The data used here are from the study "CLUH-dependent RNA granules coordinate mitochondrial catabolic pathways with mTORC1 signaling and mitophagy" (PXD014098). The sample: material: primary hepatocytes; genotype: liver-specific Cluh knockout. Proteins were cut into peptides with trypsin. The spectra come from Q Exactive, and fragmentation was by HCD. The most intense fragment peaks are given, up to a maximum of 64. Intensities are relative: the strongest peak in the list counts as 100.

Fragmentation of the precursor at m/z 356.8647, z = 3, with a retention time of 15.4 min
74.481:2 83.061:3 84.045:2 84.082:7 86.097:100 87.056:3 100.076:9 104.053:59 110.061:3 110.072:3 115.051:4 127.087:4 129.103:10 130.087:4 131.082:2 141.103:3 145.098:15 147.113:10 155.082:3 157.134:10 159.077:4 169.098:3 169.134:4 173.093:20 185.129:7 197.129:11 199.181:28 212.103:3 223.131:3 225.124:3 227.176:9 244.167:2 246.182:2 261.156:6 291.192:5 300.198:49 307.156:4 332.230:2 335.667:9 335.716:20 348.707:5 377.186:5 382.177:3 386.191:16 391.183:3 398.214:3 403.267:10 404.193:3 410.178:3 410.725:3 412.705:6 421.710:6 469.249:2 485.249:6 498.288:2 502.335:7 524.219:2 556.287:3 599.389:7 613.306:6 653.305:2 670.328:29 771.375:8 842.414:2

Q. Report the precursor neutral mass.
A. The expression (m/z − 1.00728) × 3 evaluates to 1067.572 Da.

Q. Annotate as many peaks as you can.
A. 147.113 is y1, 261.156 is y2, 131.082 is y2++, 398.214 is y3, 485.249 is y4, 556.287 is y5, 613.306 is y6, 307.156 is y6++, 670.328 is y7, 335.667 is y7++, 771.375 is y8, 386.191 is y8++, 842.414 is y9, 421.710 is y9++, 227.176 is b2, 129.103 is y1-H2O, 130.087 is y1-NH3, 653.305 is y7-NH3, 377.186 is y8-H2O++, 412.705 is y9-H2O++, 469.249 is y10-H2O++, 199.181 is a2, 115.051 is internal GG, 145.098 is internal AT-CO, 155.082 is internal AT-H2O, 157.134 is internal LA-CO, 159.077 is internal TG, 173.093 is internal AT, 185.129 is internal LA, 410.178 is internal ASHN, 84.082 is immonium K-NH3, 86.097 is immonium L/I, 87.056 is immonium N, 110.072 is immonium H

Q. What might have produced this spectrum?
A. ILATGGASHNK
Est. probability: 99%

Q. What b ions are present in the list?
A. b2.

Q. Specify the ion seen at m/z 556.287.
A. The signal at m/z 556.287 corresponds to y5, namely the last 5 residues (ASHNK), charge 1+.